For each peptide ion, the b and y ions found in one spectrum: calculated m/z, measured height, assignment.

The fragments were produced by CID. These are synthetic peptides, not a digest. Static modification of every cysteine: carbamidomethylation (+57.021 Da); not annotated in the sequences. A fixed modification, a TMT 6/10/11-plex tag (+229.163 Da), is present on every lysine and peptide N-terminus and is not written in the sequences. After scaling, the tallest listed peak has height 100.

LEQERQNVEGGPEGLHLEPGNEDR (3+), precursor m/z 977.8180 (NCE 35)
290.146|2.0 = y2
343.254|2.0 = b1
344.156|1.0 = y6^2
472.297|6.0 = b2
507.283|1.0 = b6^2
533.749|2.0 = y9^2
564.304|5.0 = b7^2
590.253|4.0 = y5
600.355|3.0 = b3
613.838|6.0 = b8^2
618.802|6.0 = y11^2
678.359|25.0 = b9^2
687.306|60.0 = y6
706.870|5.0 = b10^2
729.398|8.0 = b4
731.850|4.0 = y13^2
735.381|7.0 = b11^2
760.360|2.0 = y14^2
783.907|7.0 = b12^2
788.871|3.0 = y15^2
816.348|11.0 = y7
848.429|32.0 = b13^2
853.392|2.0 = y16^2
876.939|17.0 = b14^2
885.499|3.0 = b5
902.927|7.0 = y17^2
929.432|17.0 = y8
933.481|22.0 = b15^2
959.948|9.0 = y18^2
1002.011|26.0 = b16^2
1013.558|2.0 = b6
1023.977|2.0 = y19^2
1058.553|23.0 = b17^2
1066.491|9.0 = y9
1102.028|11.0 = y20^2
1123.074|100.0 = b18^2
1127.601|1.0 = b7
1171.601|2.0 = b19^2
1179.575|2.0 = y10
1200.111|2.0 = b20^2
1226.669|3.0 = b8
1230.578|8.0 = y22^2
1236.597|16.0 = y11
1257.133|2.0 = b21^2
1295.100|1.0 = y23^2
1321.654|19.0 = b22^2
1355.712|11.0 = b9
1379.167|76.0 = b23^2
1412.733|2.0 = b10
1462.692|2.0 = y13
1469.755|3.0 = b11
1519.714|1.0 = y14
1576.735|13.0 = y15
1695.850|5.0 = b13
1865.955|3.0 = b15

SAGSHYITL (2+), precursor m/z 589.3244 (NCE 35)
233.150|3.0 = y2
335.180|21.0 = b5^2
346.234|1.0 = y3
416.711|100.0 = b6^2
445.261|1.0 = b3
473.253|95.0 = b7^2
509.297|7.0 = y4
523.777|44.0 = b8^2
532.293|19.0 = b4
646.356|1.0 = y5
669.352|12.0 = b5
832.415|9.0 = b6
945.499|3.0 = b7

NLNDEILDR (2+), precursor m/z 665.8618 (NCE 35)
290.146|2.0 = y2
344.213|16.0 = b1
403.230|3.0 = y3
457.297|10.0 = b2
516.314|34.0 = y4
571.340|11.0 = b3
645.357|91.0 = y5
686.367|100.0 = b4
760.384|5.0 = y6
815.410|49.0 = b5
874.427|11.0 = y7
928.494|28.0 = b6
987.511|13.0 = y8
1041.578|15.0 = b7
1156.605|69.0 = b8

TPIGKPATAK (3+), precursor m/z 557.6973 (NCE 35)
188.642|1.0 = y1^2
331.218|20.0 = b1
376.276|5.0 = y1
447.313|4.0 = y2
478.321|21.0 = b5^2
526.847|2.0 = b6^2
537.358|3.0 = y6^2
541.355|2.0 = b3
548.361|6.0 = y3
565.869|10.0 = y7^2
598.376|2.0 = b4
612.889|3.0 = b8^2
619.398|2.0 = y4
622.411|3.0 = y8^2
648.408|3.0 = b9^2
670.937|100.0 = y9^2
716.450|29.0 = y5

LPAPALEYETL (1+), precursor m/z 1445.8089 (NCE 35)
440.307|2.0 = b2
511.344|20.0 = b3
608.397|1.0 = b4
679.434|16.0 = b5
767.382|2.0 = y6
792.518|24.0 = b6
921.561|56.0 = b7
935.472|38.0 = y8
1006.509|2.0 = y9
1084.624|36.0 = b8
1103.562|100.0 = y10
1213.667|82.0 = b9
1314.714|49.0 = b10

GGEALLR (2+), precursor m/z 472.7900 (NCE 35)
175.119|30.0 = y1
287.192|4.0 = b1
288.203|4.0 = y2
301.187|1.0 = y5^2
329.698|1.0 = y6^2
344.213|7.0 = b2
401.287|4.0 = y3
473.256|4.0 = b3
544.293|43.0 = b4
601.367|2.0 = y5
657.377|100.0 = b5
658.388|38.0 = y6
770.461|53.0 = b6

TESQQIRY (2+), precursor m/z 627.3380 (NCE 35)
182.081|1.3 = y1
331.218|12.8 = b1
338.182|12.8 = y2
451.266|11.5 = y3
460.260|44.9 = b2
462.233|1.3 = y7^2
536.801|88.5 = b7^2
579.325|7.7 = y4
675.351|32.1 = b4
707.383|5.1 = y5
794.416|41.0 = y6
803.410|100.0 = b5
916.494|47.4 = b6
923.458|15.4 = y7

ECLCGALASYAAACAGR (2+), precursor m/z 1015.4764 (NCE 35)
303.178|3.0 = y3
359.213|29.0 = b1
463.208|16.0 = y4
463.711|5.0 = y9^2
519.243|41.0 = b2
534.245|19.0 = y5
605.282|25.0 = y6
632.328|38.0 = b3
676.320|28.0 = y7
699.816|17.0 = y14^2
756.358|4.0 = y15^2
792.358|44.0 = b4
836.374|6.0 = y16^2
839.383|34.0 = y8
849.380|43.0 = b5
920.417|100.0 = b6
926.415|91.0 = y9
997.452|98.0 = y10
1033.501|68.0 = b7
1104.538|67.0 = b8
1110.536|73.0 = y11
1181.573|35.0 = y12
1191.570|28.0 = b9
1238.595|85.0 = y13
1354.633|15.0 = b10
1398.625|84.0 = y14
1425.670|37.0 = b11
1496.708|28.0 = b12
1511.709|35.0 = y15
1567.745|21.0 = b13
1671.740|48.0 = y16
1727.775|10.0 = b14
1798.812|3.0 = b15
1855.834|12.0 = b16